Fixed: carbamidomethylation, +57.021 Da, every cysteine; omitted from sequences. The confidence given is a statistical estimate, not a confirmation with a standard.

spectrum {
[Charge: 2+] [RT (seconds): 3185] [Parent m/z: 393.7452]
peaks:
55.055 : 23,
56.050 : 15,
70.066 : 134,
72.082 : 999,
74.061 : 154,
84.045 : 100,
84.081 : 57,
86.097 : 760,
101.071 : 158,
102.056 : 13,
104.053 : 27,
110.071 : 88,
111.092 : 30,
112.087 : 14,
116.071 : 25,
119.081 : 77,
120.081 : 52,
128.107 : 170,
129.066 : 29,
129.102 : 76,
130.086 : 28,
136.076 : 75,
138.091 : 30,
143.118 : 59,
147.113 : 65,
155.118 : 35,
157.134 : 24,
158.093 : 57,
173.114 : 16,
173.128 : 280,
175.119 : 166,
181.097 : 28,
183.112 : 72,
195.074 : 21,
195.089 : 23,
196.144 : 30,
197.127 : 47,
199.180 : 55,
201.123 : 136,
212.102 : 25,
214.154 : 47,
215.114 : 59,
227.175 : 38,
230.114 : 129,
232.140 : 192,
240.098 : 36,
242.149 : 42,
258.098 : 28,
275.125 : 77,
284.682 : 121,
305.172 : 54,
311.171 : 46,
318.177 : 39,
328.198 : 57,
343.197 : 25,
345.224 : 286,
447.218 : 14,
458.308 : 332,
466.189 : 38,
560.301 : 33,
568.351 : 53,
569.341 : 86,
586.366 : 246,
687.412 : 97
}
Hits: {"VTQILGR": "secure, 99%"}
Modified residues: none; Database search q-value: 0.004; Observed mass: 785.476 Da; Order not fixed by the main ion series: none
Assigned peaks: 175.119 [y1 +R], 232.140 [y2 +G], 345.224 [y3 +L], 458.308 [y4 +I], 586.366 [y5 +Q], 687.412 [y6 +T], 201.123 [b2 +VT], 158.093 [y1-NH3], 215.114 [y2-NH3], 328.198 [y3-NH3], 569.341 [y5-NH3], 183.112 [b2-H2O], 311.171 [b3-H2O], 173.128 [a2], 199.180 [internal IL-CO], 212.102 [internal TQ-H2O], 214.154 [internal QI-CO], 227.175 [internal IL], 230.114 [internal TQ], 242.149 [internal QI], 343.197 [internal TQI], 72.082 [Imm-V], 74.061 [Imm-T], 84.045 [Imm-Q-NH3], 86.097 [Imm-L/I], 101.071 [Imm-Q], 112.087 [Imm-R-NH3]

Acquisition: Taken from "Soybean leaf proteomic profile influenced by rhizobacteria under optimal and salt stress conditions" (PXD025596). Sample source (organism): Glycine max. Sample conditions: material: leaf; setting: growth chamber, vermiculite; time: 28 days after planting. Digestion of the proteins employed trypsin. Measured on Q Exactive HF.